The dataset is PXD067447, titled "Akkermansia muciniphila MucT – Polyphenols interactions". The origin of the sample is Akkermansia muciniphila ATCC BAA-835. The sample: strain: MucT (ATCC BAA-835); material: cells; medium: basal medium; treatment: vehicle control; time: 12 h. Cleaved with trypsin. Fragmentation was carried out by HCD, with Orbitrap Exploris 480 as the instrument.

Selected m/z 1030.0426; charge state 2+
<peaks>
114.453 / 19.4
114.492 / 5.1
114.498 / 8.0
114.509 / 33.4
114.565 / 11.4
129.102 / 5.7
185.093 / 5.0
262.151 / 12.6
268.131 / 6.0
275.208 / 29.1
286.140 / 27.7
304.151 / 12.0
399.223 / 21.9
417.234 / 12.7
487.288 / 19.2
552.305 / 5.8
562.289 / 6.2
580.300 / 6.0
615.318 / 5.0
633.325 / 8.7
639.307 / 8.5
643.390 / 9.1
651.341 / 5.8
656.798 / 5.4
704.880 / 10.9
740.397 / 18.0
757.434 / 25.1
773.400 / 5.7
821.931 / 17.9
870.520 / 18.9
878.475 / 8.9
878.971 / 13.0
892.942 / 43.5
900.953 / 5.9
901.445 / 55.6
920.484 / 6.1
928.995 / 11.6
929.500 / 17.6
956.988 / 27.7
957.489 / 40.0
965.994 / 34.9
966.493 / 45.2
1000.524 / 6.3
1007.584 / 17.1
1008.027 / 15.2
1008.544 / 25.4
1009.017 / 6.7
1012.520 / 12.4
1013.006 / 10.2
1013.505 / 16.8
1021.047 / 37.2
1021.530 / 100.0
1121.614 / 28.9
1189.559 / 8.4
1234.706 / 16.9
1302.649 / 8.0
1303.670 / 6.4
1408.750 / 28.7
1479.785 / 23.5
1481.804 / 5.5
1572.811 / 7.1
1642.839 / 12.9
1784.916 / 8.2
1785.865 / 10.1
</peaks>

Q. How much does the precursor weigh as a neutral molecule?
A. Using (m/z − 1.00728) × 2, the mass is 2058.071 Da.

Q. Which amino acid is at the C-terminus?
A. K (lysine).

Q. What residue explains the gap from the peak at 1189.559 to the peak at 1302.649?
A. The two peaks differ by 113.090; this matches leucine or isoleucine (L/I), residue mass 113.084.

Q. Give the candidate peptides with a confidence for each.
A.
#1 TTTLYAC(+71.04)LNHINRPDKK, fairly confident, 90%

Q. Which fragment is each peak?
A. 129.10 y1-H2O; 185.09 b2-H2O; 275.21 y2; 286.14 b3-H2O; 304.15 b3; 399.22 b4-H2O; 417.23 b4; 487.29 y4; 552.31 y9-H2O(2+); 562.29 b5-H2O; 580.30 b5; 633.33 b6-H2O; 643.39 y5; 651.34 b6; 704.88 y11(2+); 740.40 y12(2+); 757.43 y6; 821.93 y13(2+); 870.52 y7; 878.48 y14(2+); 878.97 y14(2+) iso1; 892.94 b15(2+); 920.48 y15-NH3(2+); 929.00 y15(2+); 929.50 y15(2+) iso1; 956.99 b16(2+); 957.49 b16(2+) iso1; 1007.58 y8; 1021.05 parent-H2O(2+); 1021.53 parent-NH3(2+); 1121.61 y9; 1189.56 b10; 1234.71 y10; 1302.65 b11; 1408.75 y11; 1479.79 y12; 1572.81 b13; 1642.84 y13